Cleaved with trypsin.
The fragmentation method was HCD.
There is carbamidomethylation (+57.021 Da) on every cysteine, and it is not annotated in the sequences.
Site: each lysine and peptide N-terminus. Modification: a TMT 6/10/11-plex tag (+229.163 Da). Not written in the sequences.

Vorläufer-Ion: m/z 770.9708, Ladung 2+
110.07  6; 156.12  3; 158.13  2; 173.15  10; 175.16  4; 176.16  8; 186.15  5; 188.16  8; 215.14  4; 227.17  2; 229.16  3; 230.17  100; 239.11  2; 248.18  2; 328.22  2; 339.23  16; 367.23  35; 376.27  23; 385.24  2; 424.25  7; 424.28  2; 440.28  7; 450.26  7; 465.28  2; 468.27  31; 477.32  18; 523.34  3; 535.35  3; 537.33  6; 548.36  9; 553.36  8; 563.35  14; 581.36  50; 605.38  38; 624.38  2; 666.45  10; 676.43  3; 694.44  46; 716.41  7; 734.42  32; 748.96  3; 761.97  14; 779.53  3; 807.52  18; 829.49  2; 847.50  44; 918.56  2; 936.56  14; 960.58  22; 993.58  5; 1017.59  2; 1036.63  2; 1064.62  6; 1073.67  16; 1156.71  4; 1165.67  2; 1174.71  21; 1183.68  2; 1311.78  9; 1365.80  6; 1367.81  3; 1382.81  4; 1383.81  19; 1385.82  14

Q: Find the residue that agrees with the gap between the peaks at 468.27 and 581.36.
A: A difference of 113.09 is observed; it matches leucine or isoleucine (L/I), residue mass 113.08.

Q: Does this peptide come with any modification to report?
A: No, nothing to report.

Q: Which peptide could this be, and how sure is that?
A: HTLIIEGATK
P(correct): 99%

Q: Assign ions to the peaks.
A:
110.07: imm H
215.14: int(TL)
227.17: int(LI)
230.17: intact tag
328.22: int(TLI)
339.23: a1
367.23: b1
376.27: y1
440.28: a2
450.26: b2-H2O
468.27: b2
477.32: y2
537.33: y8++
548.36: y3
553.36: a3
563.35: b3-H2O
581.36: b3
605.38: y4
666.45: a4
676.43: b4-H2O
694.44: b4
716.41: y5-H2O
734.42: y5
761.97: p-H2O++
779.53: a5
807.52: b5
829.49: y6-H2O
847.50: y6
918.56: b6-H2O
936.56: b6
960.58: y7
993.58: b7
1036.63: a8
1064.62: b8
1073.67: y8
1156.71: y9-H2O
1165.67: b9
1174.71: y9

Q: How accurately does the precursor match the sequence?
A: The calculated m/z comes out at 770.9768, for an error of -7.8 ppm.

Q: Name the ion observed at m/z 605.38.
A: Peak at m/z 605.38, assigned y4: the last 4 residues (GATK), charge 1+.

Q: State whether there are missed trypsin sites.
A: None.

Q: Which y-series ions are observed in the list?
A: y1, y2, y3, y4, y5, y6, y7, y8 and y9.